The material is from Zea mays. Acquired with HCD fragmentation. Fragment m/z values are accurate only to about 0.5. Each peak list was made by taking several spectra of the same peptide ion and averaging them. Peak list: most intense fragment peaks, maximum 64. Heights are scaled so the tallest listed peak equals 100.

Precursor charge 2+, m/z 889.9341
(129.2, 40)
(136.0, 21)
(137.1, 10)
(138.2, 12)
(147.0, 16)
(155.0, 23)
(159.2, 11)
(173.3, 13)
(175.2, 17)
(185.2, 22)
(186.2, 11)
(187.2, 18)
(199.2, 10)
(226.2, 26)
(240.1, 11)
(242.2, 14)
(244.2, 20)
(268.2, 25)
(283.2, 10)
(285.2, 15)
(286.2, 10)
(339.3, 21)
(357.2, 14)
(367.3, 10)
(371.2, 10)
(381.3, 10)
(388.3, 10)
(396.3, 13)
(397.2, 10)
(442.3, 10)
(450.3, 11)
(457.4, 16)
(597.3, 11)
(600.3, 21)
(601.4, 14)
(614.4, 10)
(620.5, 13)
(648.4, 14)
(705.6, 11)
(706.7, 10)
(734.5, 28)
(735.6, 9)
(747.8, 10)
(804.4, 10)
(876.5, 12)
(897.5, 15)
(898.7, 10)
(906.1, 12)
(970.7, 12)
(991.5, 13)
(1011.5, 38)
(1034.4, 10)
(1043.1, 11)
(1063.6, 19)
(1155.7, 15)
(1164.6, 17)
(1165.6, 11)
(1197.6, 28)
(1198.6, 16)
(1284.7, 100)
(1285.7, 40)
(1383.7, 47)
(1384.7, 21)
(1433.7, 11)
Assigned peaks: 1284.7 -> y11 | 1383.7 -> y12 | 1285.7 -> y11 iso1 | 1011.5 -> y9 | 734.5 -> y7 | 1197.6 -> y10 | 268.2 -> b3 | 155.0 -> b2 | 1384.7 -> y12 iso1 | 175.2 -> y1 | 1198.6 -> y10 iso1 | 457.4 -> y5 | 897.5 -> y8 | 285.2 -> y3-H2O | 620.5 -> y6 | 396.3 -> b4 | 159.2 -> W immonium | 735.6 -> y7 iso1
Potential peptides:
- GPLQVSWNYNYGPAGR | 99%
Modified residues: none | Elemental formula: C81H115N23O23 | Share of listed intensity explained: 43% | Backbone bonds with an ion: 11 of 15